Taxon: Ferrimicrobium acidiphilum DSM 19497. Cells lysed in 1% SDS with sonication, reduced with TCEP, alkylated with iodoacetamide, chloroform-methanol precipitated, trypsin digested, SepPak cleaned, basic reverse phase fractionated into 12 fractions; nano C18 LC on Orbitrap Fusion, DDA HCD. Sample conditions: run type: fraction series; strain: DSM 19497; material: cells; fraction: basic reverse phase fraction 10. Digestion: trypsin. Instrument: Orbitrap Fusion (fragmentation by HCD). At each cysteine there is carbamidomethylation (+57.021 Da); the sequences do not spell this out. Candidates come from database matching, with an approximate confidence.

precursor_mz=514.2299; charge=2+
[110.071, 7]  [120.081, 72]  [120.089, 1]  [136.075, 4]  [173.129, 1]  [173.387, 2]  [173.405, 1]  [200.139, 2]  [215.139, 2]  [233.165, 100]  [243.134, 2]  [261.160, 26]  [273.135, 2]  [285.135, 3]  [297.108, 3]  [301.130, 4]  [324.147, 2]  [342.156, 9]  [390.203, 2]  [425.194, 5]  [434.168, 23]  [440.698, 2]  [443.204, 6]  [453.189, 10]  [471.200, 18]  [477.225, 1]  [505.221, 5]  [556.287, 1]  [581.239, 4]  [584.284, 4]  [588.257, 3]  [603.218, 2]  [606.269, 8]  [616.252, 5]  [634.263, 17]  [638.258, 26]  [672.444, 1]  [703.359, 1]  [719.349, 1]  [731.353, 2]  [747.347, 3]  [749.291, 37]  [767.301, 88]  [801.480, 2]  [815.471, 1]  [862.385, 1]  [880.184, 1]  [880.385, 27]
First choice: FLEGFHYD
Certainty: 0.99
Modified residues: none; Chemical formula: C50H62N10O14; Monoisotopic mass: 1026.4447 Da; Intensity explained: 85%; Bonds covered: 6 of 7; From protein: Citrate synthase (aarA, A0A0D8FWD8); Residues: 119-126; Specificity: one end was not made by the enzyme; Residues whose order the peaks leave open: Y7-D8
Peak assignments: 233.165 [a2]; 767.301 [y6]; 120.081 [imm(F)]; 749.291 [y6-H2O]; 880.385 [y7]; 638.258 [y5]; 261.160 [b2]; 434.168 [y3]; 471.200 [EGFH internal]; 342.156 [GFH internal]; 110.071 [imm(H)]; 505.221 [prec-H2O(2+)]; 301.130 [HY internal]; 581.239 [y4]; 136.075 [imm(Y)]; 297.108 [y2]; 285.135 [FH internal]; 243.134 [LE internal]; 215.139 [LE-CO internal]; 390.203 [b3]; 440.698 [y7(2+)]; 731.353 [b6]; 273.135 [HY-CO internal]; 703.359 [a6]